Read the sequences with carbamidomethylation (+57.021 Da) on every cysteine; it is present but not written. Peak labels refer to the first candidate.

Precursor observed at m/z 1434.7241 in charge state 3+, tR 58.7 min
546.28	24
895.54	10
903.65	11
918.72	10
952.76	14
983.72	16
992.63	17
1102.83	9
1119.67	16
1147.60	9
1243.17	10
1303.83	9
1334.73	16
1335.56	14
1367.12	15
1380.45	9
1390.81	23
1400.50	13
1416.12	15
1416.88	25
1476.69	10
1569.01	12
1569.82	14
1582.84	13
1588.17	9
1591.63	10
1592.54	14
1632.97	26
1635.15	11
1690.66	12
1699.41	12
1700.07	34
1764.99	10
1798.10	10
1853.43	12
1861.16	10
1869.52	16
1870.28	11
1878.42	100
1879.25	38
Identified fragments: y8 (903.65); y10 +TD (1119.67); y12 +AL (1303.83); y13 +S (1390.81); y15 +EI (1632.97); y25^2 (1367.12); b8 (895.54); b9 +G (952.76); b15 (1569.01); b19^2 (992.63); b32^2 (1700.07); b35^2 +EID (1878.42); b35-18^2 (1869.52); b15 M+1 (1569.82)
Putative peptide: VRELVVQAGNTGTQDKATDLQ(+0.98)SIQDEISALTDEIDGISNR as its M+1 isotope
Posterior probability: 40%
Runners-up: VRELVVQAGNTGTQ(+0.98)DKATDLQSIQDEISALTDEIDGISNR as its M+1 isotope, 15%; VRELVVQAGNTGTQ(+0.98)DKATDLQ(+0.98)SIQDEISALTDEIDGISNR, 5%; VRELVVQAGNTGTQ(+0.98)DKATDLQSIQ(+0.98)DEISALTDEIDGISNR, 5%; another sequence or form, 35%
Precursor neutral mass: 4301.150 Da (M+1 peak)

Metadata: The sample analysed here came from Bacillus subtilis subsp. subtilis str. 168. Experimental condition: strain: 168 trp+; material: cells (intracellular proteins); extract: Arg-C digest; method: LTQ Orbitrap Elite, CID. Fragment ions were generated by CID. MS2 resolution: low (0.5 m/z tolerance).